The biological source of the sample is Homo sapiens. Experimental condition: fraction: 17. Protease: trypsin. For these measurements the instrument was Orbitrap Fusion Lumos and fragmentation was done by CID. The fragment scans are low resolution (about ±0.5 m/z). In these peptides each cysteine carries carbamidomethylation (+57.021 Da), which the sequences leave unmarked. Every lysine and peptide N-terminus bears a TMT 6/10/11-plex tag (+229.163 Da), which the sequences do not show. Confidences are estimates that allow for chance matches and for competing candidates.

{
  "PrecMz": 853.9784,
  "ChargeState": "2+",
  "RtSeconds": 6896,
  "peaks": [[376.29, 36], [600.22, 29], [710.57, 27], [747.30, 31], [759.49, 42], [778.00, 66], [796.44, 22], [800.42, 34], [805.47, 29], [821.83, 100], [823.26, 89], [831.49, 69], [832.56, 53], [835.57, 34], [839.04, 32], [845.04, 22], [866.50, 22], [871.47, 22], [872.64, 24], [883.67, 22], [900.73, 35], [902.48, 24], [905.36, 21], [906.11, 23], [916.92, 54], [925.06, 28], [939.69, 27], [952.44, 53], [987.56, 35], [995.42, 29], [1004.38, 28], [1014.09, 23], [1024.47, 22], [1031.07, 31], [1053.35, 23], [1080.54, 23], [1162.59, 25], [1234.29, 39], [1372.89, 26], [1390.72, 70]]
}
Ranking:
1. SPVIEFWENK, probability 0.90
Intensity explained: 16%; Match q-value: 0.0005; Protein's organism: Homo sapiens; Observed mass: 1705.942 Da
Marked peaks: 376.29 [y1]; 805.47 [y4]; 845.04 [precursor-H2O++]; 902.48 [b6]; 952.44 [y5]; 1390.72 [y9]